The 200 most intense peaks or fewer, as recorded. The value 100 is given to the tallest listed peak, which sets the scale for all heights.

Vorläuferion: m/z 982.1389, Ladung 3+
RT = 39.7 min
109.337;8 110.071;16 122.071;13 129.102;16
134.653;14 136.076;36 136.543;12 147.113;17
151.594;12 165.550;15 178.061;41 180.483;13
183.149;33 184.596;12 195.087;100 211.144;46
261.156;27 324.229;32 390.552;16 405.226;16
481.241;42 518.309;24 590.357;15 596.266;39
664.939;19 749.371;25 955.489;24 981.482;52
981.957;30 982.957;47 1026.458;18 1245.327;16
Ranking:
1. GHPLIYGGVSPGSMGQDAGHAFVIDGYNK (probable, 90%)
PTMs: none
Elemental formula: C131H194N36O40S
Precursor error: -0.9 ppm
Explained intensity: 55%
Bonds covered: 8 of 28
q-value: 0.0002
Observed mass: 2943.395 Da
Stretches of unproven order: G1-H2, P3-L4, Y6-A21, F22-I24, G26-Y27
Assignments: imm(H) (110.071); y1-18 (129.102); imm(Y) (136.076); y1 (147.113); PL-28 internal (183.149); b2 (195.087); PL internal (211.144); y2 (261.156); PLI internal (324.229); b4 (405.226); y4 (481.241); b5 (518.309); y5 (596.266); y8 (955.489)

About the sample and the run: Taxon: Prevotella intermedia ATCC 25611 = DSM 20706. Recorded for this sample: strain: ATCC 25611. For digestion, trypsin was used. Spectra were acquired on Orbitrap Fusion Lumos.